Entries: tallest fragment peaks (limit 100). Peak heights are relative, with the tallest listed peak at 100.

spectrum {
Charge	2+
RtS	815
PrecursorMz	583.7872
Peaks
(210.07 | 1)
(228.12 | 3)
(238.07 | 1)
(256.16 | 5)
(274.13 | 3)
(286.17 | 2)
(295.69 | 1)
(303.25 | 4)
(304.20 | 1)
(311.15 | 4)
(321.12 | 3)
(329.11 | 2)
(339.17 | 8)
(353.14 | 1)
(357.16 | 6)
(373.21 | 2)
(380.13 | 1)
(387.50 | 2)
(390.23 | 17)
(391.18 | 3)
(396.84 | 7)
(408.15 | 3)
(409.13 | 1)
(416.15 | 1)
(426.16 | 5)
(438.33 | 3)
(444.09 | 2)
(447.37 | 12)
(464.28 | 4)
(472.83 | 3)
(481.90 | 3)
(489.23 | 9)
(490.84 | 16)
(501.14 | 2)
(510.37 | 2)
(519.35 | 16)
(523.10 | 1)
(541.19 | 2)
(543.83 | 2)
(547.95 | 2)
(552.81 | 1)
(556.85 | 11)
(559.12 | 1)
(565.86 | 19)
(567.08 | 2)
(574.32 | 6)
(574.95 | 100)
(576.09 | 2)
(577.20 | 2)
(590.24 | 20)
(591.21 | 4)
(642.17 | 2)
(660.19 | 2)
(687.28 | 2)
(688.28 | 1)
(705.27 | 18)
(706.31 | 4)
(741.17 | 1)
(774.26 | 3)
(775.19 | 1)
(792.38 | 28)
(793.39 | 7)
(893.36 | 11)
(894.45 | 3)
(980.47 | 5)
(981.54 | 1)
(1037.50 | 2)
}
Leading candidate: EGSTSDTVSKR 99%
Modified residues: none
Formula: C45H79N15O21
Calculated mass: 1165.5575 Da
Precursor error: +2.0 ppm
From protein: Swarming motility protein SwrC (swrC, O31501)
Location: 818-828
Measured neutral mass: 1165.560 Da
Order not fixed by the main ion series: K10-R11
Matched peaks:
ion	m/z
precursor-H2O++	574.95
y(7)+	792.38
y(5)+	590.24
y(6)+	705.27
y(3)+	390.23
y(9)++	490.84
y(10)++	519.35
y(8)++	447.37
y(8)+	893.36
y(4)+	489.23
y(7)++	396.84
y(7)+ isotope	793.39
b(4)-H2O+	357.16
b(3)-H2O+	256.16
y(9)+	980.47
y(6)+ isotope	706.31
y(5)+ isotope	591.21
y(2)+	303.25
y(3)+ isotope	391.18
b(3)+	274.13
y(8)+ isotope	894.45
y(7)-H2O+	774.26
b(7)-H2O+	660.19
y(3)-NH3+	373.21
y(2)-NH3+	286.17
y(9)+ isotope	981.54
y(7)-H2O+ isotope	775.19

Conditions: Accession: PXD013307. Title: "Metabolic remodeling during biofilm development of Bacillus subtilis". Sample source (organism): Bacillus subtilis subsp. subtilis NCIB 3610 = ATCC 6051 = DSM 10. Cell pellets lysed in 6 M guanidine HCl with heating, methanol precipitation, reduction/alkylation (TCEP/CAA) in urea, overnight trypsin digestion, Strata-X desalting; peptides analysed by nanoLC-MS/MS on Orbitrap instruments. Experimental condition: strain: NCIB 3610; material: pellicle biofilm cells; time: 32 h. For digestion, trypsin was used. Fragmentation | HCD. MS2 resolution: low (0.5 m/z tolerance).